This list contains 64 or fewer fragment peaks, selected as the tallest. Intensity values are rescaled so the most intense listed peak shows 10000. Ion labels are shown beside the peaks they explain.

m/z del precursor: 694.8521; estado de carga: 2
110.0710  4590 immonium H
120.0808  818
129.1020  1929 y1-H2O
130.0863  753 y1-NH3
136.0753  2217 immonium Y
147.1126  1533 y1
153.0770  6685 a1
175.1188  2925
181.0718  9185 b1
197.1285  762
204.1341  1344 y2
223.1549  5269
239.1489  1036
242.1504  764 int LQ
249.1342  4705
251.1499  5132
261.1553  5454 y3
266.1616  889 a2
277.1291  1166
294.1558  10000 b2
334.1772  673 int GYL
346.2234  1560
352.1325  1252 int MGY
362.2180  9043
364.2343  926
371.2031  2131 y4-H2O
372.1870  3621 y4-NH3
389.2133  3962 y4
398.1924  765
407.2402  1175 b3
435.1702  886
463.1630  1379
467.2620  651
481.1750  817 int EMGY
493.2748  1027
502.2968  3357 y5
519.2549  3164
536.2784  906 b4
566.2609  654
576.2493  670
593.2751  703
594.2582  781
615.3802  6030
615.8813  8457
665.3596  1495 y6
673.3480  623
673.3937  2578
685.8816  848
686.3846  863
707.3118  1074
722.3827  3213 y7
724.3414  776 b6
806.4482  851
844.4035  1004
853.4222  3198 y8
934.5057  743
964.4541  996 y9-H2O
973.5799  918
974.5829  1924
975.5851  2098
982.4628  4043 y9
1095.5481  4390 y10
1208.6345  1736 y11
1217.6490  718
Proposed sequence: (carb)-HLIEMGYLQGGK
Estimated probability: 99%
Modifications: carbamylation on the N-terminus
Monoisotopic mass: 1387.6918 Da
Error: -1.6 ppm
From protein: N-acylneuraminate cytidylyltransferase (CMAS, Q8NFW8)
Protein's organism: Homo sapiens
Observed mass: 1387.690 Da

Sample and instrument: Taxon: Homo sapiens. Experimental condition: clinical group: histologically normal; time: adult; material: testis; extract: basic reversed-phase peptide fractionation; method: basic reversed-phase fractionation, LTQ Orbitrap Elite; fraction: 18. enzyme=trypsin. The method of fragmentation was HCD.